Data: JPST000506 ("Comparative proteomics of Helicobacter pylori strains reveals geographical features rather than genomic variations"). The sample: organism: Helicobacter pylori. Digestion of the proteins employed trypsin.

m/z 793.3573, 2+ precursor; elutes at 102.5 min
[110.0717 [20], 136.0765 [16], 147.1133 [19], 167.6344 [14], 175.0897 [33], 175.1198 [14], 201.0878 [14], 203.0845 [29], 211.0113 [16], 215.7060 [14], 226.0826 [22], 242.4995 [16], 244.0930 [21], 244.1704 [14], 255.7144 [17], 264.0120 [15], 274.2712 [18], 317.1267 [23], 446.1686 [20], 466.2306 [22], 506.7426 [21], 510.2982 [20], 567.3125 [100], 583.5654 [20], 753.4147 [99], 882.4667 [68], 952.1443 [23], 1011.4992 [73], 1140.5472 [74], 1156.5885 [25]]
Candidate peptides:
1. MANEEEESVGSYIK (prob. 0.99)
Modified residues: none | Elemental formula: C66H104N16O27S | Theoretical neutral mass: 1584.6978 Da | Intensity explained: 69% | Cleavages seen: 9 of 13 | Observed mass: 1584.700 Da
Annotated peaks: Imm-Y (136.08); y1 (147.11); a2 (175.09); b2 (203.08); int NE-18 (226.08); int NE (244.09); b3 (317.13); b4 (446.17); y4 (510.30); y5 (567.31); y7 (753.41); y8 (882.47); y9 (1011.50); y10 (1140.55)